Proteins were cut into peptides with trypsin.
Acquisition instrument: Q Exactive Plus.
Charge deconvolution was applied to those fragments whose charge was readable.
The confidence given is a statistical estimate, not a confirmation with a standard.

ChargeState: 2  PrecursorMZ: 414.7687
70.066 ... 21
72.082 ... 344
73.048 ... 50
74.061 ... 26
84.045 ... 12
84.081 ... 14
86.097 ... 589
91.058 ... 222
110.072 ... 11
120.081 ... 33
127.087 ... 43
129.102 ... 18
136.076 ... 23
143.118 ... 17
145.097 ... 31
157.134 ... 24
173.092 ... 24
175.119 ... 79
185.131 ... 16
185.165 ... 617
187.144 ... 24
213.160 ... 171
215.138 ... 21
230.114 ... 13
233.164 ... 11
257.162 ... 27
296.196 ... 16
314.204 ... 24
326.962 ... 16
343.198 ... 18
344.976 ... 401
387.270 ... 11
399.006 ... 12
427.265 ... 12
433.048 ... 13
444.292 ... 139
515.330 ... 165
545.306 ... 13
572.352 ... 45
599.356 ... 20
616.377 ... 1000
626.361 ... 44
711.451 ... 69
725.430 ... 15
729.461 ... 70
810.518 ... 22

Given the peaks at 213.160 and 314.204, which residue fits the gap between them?
The spacing of 101.044 matches threonine (T), whose residue mass is 101.048.

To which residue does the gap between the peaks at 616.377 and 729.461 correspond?
The interval measures 113.084 and matches leucine or isoleucine (L/I), residue mass 113.084.

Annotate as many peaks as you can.
Imm-V (72.082); Imm-T (74.061); Imm-L/I (86.097); int(TA-CO) (145.097); int(TA) (173.092); y1 (175.119); a2 (185.165); int(IT-CO) (187.144); b2 (213.160); int(IT) (215.138); int(TAG) (230.114); y2-NH3 (257.162); b3-H2O (296.196); b3 (314.204); int(ITAG) (343.198); y3 (387.270); y4-NH3 (427.265); y4 (444.292); y5 (515.330); y6-NH3 (599.356); y6 (616.377); y7-H2O (711.451); y7 (729.461)

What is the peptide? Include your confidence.
1. VITAGLVR	high

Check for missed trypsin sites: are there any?
The peptide contains none.

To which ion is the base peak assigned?
m/z 616.377 = y6; the last 6 residues (TAGLVR), charge 1+.